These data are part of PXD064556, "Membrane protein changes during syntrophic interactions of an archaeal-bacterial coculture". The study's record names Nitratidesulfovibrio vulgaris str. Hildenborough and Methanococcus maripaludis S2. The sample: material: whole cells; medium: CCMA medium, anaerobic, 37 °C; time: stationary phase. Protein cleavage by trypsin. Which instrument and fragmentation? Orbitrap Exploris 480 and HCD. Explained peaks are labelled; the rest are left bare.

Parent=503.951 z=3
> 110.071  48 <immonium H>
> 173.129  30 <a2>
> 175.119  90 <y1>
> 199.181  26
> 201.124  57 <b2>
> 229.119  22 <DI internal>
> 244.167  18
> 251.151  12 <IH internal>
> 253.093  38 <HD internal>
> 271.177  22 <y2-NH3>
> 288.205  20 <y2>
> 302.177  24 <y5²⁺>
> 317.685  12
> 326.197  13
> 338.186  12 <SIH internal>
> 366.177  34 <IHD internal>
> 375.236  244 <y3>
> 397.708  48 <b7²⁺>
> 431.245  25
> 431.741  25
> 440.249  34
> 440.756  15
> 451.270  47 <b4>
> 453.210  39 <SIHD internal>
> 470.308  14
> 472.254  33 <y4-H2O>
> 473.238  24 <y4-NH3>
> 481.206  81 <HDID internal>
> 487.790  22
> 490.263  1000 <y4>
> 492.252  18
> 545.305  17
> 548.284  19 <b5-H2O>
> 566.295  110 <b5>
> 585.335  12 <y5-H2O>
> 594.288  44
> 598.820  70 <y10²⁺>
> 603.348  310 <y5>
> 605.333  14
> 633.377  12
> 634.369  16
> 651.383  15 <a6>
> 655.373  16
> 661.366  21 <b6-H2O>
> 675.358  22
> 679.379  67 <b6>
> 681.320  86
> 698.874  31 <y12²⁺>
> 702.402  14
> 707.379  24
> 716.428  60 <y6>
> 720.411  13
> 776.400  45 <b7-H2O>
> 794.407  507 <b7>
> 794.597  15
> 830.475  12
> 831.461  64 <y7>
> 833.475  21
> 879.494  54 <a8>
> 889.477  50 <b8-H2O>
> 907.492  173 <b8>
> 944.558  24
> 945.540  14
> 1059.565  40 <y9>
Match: LSIHDIDLIDSLR
Confidence: 0.99
Elemental formula: C66H112N18O22 | Calculated mass: 1508.8199 Da | Intensity explained: 86% | Backbone bonds with an ion: 12 of 12 | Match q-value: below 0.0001 | Precursor neutral mass: 1508.831 Da | Stretches of unproven order: none